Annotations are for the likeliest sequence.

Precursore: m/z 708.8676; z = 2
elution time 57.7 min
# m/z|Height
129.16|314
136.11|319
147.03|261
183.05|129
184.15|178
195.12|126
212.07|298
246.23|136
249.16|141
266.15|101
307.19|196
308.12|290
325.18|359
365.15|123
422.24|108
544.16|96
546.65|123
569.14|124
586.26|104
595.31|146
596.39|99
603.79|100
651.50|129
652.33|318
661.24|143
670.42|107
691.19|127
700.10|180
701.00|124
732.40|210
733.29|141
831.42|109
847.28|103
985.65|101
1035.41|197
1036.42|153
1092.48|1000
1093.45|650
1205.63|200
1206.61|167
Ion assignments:
y1	147.03
y2	246.23
y5	595.31
y6	732.40
y7	831.42
y9	1035.41
y10	1092.48
y11	1205.63
y11²⁺	603.79
y12²⁺	652.33
b2	212.07
b3	325.18
b6	586.26
y1-H2O	129.16
b2-NH3	195.12
b3-H2O	307.19
b3-NH3	308.12
b4-NH3	365.15
b5-NH3	422.24
a2	184.15
p-H2O²⁺	700.10
immonium Y	136.11
y9+i	1036.42
y10+i	1093.45
y11+i	1206.61
Sequence: NPLGGFVHYGEVK, probability 99%
PTMs: none
Formula: C66H97N17O18
Calculated mass: 1415.7197 Da
Matched intensity: 78%
Bonds covered: 9 of 12
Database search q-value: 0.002

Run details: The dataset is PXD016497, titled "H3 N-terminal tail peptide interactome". Taxon: Xenopus laevis. Recorded for this sample: material: egg extract; extract: biotinylated H3.3 N-terminal tail peptide pull-down, streptavidin beads. Proteolysis: trypsin. Mass spectrometer Orbitrap Fusion, fragmentation HCD. The fragment scans are low resolution (about ±0.5 m/z).